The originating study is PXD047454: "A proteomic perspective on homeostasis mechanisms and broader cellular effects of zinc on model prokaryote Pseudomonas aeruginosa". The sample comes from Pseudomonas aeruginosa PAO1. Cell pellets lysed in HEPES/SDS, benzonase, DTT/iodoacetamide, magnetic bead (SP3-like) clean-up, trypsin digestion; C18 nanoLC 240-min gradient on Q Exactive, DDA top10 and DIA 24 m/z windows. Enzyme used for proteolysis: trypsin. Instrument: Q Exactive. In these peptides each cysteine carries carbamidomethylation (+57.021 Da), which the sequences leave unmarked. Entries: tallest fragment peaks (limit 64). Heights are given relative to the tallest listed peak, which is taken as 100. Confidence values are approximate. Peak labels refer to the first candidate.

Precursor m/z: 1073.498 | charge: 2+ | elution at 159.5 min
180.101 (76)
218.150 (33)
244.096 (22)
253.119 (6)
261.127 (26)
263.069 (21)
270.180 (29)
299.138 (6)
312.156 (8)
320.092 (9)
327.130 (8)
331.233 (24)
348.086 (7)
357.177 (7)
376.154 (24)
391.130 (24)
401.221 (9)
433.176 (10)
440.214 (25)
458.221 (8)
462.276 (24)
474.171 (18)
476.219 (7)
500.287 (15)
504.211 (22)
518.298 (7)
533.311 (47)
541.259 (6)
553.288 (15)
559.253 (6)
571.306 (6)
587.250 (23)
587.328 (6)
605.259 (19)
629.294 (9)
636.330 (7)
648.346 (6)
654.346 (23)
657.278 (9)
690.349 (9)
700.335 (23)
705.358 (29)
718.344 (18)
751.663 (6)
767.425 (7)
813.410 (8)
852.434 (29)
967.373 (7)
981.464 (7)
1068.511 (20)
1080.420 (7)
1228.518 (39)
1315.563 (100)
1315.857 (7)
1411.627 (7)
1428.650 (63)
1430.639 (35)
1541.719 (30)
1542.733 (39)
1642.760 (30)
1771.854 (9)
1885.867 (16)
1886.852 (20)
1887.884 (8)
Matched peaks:
1315.563,y12
1428.650,y13
533.311,y5
1542.733,y14 isotope
1228.518,y11
218.150,y2
1541.719,y14
705.358,y7
852.434,y8
261.127,b2
440.214,b5-CH4SO
391.130,M[Oxidation]DGA internal
376.154,b3
462.276,y4
331.233,y3
700.335,b7-H2O
654.346,b7-CH4SO
587.250,b6-H2O
504.211,b5
263.069,M[Oxidation]D internal
1068.511,y10
605.259,b6
718.344,b7
1885.867,y18
433.176,b4
690.349,a7
320.092,M[Oxidation]DG internal
813.410,b8-H2O
312.156,b3-CH4SO
767.425,b8-CH4SO
981.464,y9
476.219,a5
1411.627,y13-NH3
648.346,y6
541.259,b6-CH4SO
Putative IDs:
1. LM[Oxidation]DGATLLSCSEFGDAMIAK, probability 99%
Mods: oxidation on M2; Monoisotopic mass: 2144.9792 Da; Intensity explained: 67%; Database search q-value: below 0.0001; From protein: Isocitrate dehydrogenase [NADP] (icd, Q02NB5); Protein positions: 398-417; Stretches of unproven order: L1-M2, A19-K20